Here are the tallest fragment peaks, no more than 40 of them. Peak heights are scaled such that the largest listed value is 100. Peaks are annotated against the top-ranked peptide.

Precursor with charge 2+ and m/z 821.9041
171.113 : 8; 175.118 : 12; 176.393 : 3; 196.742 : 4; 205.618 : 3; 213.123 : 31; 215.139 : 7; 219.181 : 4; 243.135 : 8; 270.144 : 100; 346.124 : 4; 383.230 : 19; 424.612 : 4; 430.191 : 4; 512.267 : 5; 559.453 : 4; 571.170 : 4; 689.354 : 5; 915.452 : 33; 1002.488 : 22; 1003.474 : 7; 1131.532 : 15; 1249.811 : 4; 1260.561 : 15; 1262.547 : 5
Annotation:
m/z 175.12: y1
m/z 689.35: y6
m/z 915.45: y8
m/z 1002.49: y9
m/z 1131.53: y10
m/z 1260.56: y11
m/z 213.12: b2
m/z 270.14: b3
m/z 383.23: b4
m/z 512.27: b5
m/z 171.11: int(LG)
m/z 215.14: int(LE-CO)
m/z 243.14: int(LE)
m/z 346.12: int(EES)
Sequences that fit:
  [Formyl]-ALGLEESPEEEGKAR (confidence 90%)
Theoretical neutral mass: 1641.7846 Da | Precursor error: +5.5 ppm | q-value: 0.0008 | Species: Mus musculus | Neutral mass: 1641.794 Da | Order taken from the database: A1-L2, P8-E9, E10-A14

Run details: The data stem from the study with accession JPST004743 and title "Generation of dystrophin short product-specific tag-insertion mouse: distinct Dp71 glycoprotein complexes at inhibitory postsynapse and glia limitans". Origin (species): Mus musculus. The digestion used trypsin. Fragment spectra were generated by HCD and measured on Q Exactive.